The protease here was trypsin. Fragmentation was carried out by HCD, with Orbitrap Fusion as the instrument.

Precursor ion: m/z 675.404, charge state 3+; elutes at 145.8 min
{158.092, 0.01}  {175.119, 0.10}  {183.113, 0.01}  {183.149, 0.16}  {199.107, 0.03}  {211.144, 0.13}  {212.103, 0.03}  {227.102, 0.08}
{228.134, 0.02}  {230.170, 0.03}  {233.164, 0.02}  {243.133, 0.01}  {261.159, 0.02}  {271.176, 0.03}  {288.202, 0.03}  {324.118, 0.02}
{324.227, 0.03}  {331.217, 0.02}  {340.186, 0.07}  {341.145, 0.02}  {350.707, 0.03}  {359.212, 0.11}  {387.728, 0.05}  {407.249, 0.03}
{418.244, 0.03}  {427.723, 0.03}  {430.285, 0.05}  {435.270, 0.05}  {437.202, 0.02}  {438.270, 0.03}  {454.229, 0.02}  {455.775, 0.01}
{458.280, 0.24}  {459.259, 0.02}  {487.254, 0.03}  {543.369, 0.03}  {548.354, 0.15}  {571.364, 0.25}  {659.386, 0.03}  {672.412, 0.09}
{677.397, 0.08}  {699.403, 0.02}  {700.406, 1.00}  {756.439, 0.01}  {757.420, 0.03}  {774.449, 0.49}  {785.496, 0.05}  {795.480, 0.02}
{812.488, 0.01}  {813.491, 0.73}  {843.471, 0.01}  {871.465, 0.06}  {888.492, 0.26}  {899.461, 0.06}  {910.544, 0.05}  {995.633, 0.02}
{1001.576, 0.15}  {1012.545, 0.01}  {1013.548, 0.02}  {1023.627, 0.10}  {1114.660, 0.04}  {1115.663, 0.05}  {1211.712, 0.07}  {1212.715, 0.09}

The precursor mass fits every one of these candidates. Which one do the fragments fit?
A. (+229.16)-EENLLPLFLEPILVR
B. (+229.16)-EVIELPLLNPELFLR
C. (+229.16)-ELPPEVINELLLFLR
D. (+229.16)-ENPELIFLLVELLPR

Answer: B
Number of matched b and y ions: 2 for A, 18 for B, 6 for C and 2 for D.

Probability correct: 99%
Peaks accounted for: [(158.092, "y1-NH3"), (175.119, "y1"), (183.149, "int LP-CO"), (199.107, "int PE-CO"), (211.144, "int LP"), (212.103, "int NP"), (227.102, "int PE"), (228.134, "int LN"), (230.170, "intact tag"), (233.164, "int LF-CO"), (243.133, "int IE"), (261.159, "int LF"), (271.176, "y2-NH3"), (288.202, "y2"), (324.227, "int LPL"), (331.217, "a1"), (340.186, "int ELP"), (341.145, "int NPE"), (359.212, "b1"), (387.728, "y6^2+"), (418.244, "y3-NH3"), (430.285, "a2"), (435.270, "y3"), (438.270, "int PLLN"), (454.229, "int LNPE"), (458.280, "b2"), (487.254, "int PELF"), (543.369, "a3"), (548.354, "y4"), (571.364, "b3"), (659.386, "y5-H2O"), (672.412, "a4"), (677.397, "y5"), (700.406, "b4"), (756.439, "y6-H2O"), (757.420, "y6-NH3"), (774.449, "y6"), (785.496, "a5"), (795.480, "b5-H2O"), (813.491, "b5"), (871.465, "y7-NH3"), (888.492, "y7"), (910.544, "b6"), (995.633, "a7"), (1001.576, "y8"), (1023.627, "b7"), (1114.660, "y9"), (1115.663, "y9 M+1"), (1211.712, "y10"), (1212.715, "y10 M+1")]